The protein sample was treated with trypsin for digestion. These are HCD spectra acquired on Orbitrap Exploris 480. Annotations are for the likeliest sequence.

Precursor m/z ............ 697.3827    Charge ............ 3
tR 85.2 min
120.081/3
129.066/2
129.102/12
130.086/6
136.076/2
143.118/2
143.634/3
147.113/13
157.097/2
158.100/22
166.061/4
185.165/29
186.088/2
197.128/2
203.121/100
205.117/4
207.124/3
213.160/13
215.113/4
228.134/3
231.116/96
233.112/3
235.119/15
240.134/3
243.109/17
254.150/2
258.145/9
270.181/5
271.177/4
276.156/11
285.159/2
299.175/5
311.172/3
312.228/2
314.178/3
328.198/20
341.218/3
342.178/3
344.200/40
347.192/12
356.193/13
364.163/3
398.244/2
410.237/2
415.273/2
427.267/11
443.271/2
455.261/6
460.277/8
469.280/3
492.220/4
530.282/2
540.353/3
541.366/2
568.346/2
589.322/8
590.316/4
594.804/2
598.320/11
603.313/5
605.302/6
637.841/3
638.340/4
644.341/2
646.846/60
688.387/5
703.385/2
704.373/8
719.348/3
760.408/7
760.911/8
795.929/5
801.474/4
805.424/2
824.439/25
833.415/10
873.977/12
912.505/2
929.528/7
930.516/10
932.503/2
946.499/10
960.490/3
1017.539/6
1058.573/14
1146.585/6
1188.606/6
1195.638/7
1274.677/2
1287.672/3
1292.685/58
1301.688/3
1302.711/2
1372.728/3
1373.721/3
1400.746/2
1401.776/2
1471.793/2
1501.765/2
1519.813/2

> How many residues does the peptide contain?
Its length is 20 residues.

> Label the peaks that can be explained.
y(1) +K 147.113
y(2) +E 276.156
y(3) +A 347.192
y(4) +L 460.277
y(5) +E 589.322
y(6) +V 688.387
y(7) +L 801.474
y(8) +Q 929.528
y(9) +E 1058.573
y(10) +H 1195.638
y(10)^2 598.320
y(11) +P 1292.685
y(11)^2 646.846
y(12)^2 +I 703.385
y(14) +GG 1519.813
y(14)^2 760.408
y(15)^2 +A 795.929
y(16)^2 +G 824.439
y(17)^2 +V 873.977
y(18)^2 +L 930.516
b(2) +MV 231.116
b(3) +L 344.200
b(4) +V 443.271
y(1)-H2O 129.102
y(1)-NH3 130.086
y(2)-H2O 258.145
y(8)-NH3 912.505
y(11)-H2O 1274.677
y(11)-H2O^2 637.841
a(2) 203.121
a(4) 415.273
internal GA 129.066
internal VG 157.097
internal VL-CO 185.165
internal GAG 186.088
internal PH-CO 207.124
internal VL 213.160
internal VGA 228.134
internal PH 235.119
internal GAGG 243.109
internal LVG 270.181
internal VGAG 285.159
internal VLV 312.228
internal QLV 341.218
internal PHE 364.163
internal PHEQ 492.220
internal PHEQL 605.302
internal PHEQLV 704.373
y(11)-H2O^2 M+1 638.340
y(14)^2 M+1 760.911

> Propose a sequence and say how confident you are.
MVLVGAGGIPHEQLVELAEK
P(correct): 99%